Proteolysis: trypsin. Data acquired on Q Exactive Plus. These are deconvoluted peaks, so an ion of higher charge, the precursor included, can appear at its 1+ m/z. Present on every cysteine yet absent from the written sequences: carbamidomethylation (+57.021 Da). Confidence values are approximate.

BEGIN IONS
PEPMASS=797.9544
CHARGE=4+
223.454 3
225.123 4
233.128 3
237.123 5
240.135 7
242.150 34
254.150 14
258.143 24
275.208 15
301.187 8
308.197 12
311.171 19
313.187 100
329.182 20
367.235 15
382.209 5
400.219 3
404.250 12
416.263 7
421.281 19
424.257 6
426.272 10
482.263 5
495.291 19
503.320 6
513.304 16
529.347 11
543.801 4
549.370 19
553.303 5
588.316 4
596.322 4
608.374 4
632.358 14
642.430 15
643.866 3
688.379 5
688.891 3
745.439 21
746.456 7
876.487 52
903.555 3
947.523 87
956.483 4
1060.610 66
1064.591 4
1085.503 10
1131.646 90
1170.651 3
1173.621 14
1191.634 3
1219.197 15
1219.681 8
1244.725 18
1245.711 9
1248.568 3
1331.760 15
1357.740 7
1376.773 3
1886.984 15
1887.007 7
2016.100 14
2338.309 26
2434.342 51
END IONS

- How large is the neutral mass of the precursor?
  M = (m/z − 1.00728) × 4 = 3187.788 Da.

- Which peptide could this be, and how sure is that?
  {"ALQLSLGAPPLIKPDGANTSIALAMLEVEKK": "99%"}

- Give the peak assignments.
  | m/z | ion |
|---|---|
| 240.135 | internal EK-H2O |
| 242.150 | internal LQ |
| 258.143 | internal EK |
| 275.208 | y(2)+ |
| 308.197 | internal PPL |
| 311.171 | internal QLS-H2O |
| 313.187 | b(3)+ |
| 329.182 | internal QLS |
| 404.250 | y(3)+ |
| 421.281 | internal PPLI |
| 426.272 | b(4)+ |
| 495.291 | b(5)-H2O+ |
| 503.320 | y(4)+ |
| 513.304 | b(5)+ |
| 608.374 | b(6)-H2O+ |
| 632.358 | y(5)+ |
| 745.439 | y(6)+ |
| 876.487 | y(7)+ |
| 947.523 | y(8)+ |
| 1060.610 | y(9)+ |
| 1064.591 | y(20)++ |
| 1131.646 | y(10)+ |
| 1244.725 | y(11)+ |
| 1331.760 | y(12)+ |
| 1886.984 | y(18)+ |
| 2338.309 | y(22)+ |

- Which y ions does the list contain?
  y2, y3, y4, y5, y6, y7, y8, y9, y10, y11, y12, y18, y20 and y22.

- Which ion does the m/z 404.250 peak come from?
  The peak at m/z 404.250 is assigned to y(3)+, which represents the last 3 residues (EKK), charge 1+.

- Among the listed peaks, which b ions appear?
  b3, b4 and b5.